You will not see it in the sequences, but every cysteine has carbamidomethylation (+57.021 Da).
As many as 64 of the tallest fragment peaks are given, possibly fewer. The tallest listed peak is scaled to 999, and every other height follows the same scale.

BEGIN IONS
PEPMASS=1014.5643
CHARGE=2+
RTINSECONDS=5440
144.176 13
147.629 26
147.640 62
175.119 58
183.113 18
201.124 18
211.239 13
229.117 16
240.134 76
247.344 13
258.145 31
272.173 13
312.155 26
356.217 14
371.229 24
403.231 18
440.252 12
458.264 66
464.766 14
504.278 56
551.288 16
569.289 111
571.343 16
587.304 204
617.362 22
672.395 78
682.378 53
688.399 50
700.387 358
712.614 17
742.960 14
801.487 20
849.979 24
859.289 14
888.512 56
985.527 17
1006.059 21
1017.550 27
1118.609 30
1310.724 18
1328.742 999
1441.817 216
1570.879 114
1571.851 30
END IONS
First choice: LSEKELPLTESLALTIDR (confidence 99%)
Elemental formula: C89H154N22O31 | Theoretical neutral mass: 2027.1150 Da | Error: -0.5 ppm | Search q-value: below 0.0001 | From protein: 2,3-bisphosphoglycerate-dependent phosphoglycerate mutase (gpmA, P62709) | Observed mass: 2027.114 Da
Fragment annotation: 175.119: y1, 183.113: b2-18, 201.124: b2, 229.117: int ID, 240.134: int EK-18, 258.145: int EK, 312.155: b3-18, 371.229: int KEL, 403.231: y3, 440.252: b4-18, 458.264: b4, 504.278: y4, 551.288: y10-17^2, 569.289: b5-18, 587.304: b5, 617.362: y5, 672.395: a6, 682.378: b6-18, 688.399: y6, 700.387: b6, 801.487: y7, 849.979: y15^2, 888.512: y8, 1006.059: parent-17^2, 1017.550: y9, 1118.609: y10, 1310.724: y12-18, 1328.742: y12, 1441.817: y13, 1570.879: y14

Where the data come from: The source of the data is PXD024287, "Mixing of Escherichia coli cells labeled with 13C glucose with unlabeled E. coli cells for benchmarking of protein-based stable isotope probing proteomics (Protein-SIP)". The sample is from Escherichia coli. Conditions of this sample: strain: K-12; material: cell pellet; medium: M9 minimal medium with glucose. Protease for the digest: trypsin. Mass spectrometer Q Exactive Plus, fragmentation HCD.